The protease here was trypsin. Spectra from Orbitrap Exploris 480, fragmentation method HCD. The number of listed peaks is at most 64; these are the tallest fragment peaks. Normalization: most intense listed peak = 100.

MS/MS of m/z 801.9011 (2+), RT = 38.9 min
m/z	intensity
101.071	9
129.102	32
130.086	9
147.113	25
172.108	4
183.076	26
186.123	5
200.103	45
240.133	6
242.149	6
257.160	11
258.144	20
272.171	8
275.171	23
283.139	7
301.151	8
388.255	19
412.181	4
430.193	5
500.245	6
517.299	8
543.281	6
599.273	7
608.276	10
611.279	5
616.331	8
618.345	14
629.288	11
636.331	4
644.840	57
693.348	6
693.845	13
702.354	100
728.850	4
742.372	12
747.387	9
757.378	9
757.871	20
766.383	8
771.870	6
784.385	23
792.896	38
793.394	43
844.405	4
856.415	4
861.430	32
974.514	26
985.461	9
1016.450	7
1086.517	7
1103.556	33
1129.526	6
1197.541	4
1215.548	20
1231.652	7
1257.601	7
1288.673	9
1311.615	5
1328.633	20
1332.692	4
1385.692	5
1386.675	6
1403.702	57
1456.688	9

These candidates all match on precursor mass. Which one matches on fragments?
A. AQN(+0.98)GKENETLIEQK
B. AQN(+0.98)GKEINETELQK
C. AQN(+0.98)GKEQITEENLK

Best fit: B
How many b and y ions does each candidate match? 19 for A, 27 for B and 15 for C.

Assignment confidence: very high
Peak annotations: {"imm Q": 101.07, "y1-H2O": 129.10, "y1-NH3": 130.09, "y1": 147.11, "a2": 172.11, "b2-NH3": 183.08, "int(GK)": 186.12, "b2": 200.10, "int(LQ)": 242.15, "y2-H2O": 257.16, "y2-NH3": 258.14, "y2": 275.17, "int(N(+0.98)GK)": 301.15, "y3": 388.26, "int(N(+0.98)GKE)": 430.19, "b5": 500.25, "y4": 517.30, "y9-H2O 2+": 543.28, "b11-H2O 2+": 599.27, "b11 2+": 608.28, "b6-H2O": 611.28, "y10 2+": 616.33, "y5": 618.35, "b6": 629.29, "y11-NH3 2+": 636.33, "y11 2+": 644.84, "y12-H2O 2+": 693.35, "y12-NH3 2+": 693.85, "y12 2+": 702.35, "b13 2+": 728.85, "b7": 742.37, "y6": 747.39, "y13-H2O 2+": 757.38, "y13-NH3 2+": 757.87, "y13 2+": 766.38, "p-H2O 2+": 792.90, "p-NH3 2+": 793.39, "y7-NH3": 844.41, "b8": 856.42, "y7": 861.43, "y8": 974.51, "b9": 985.46, "y9": 1103.56, "b11-H2O": 1197.54, "b11": 1215.55, "y10": 1231.65, "y11": 1288.67, "b12-NH3": 1311.62, "b12": 1328.63, "y12-H2O": 1385.69, "y12-NH3": 1386.68, "y12": 1403.70, "b13": 1456.69}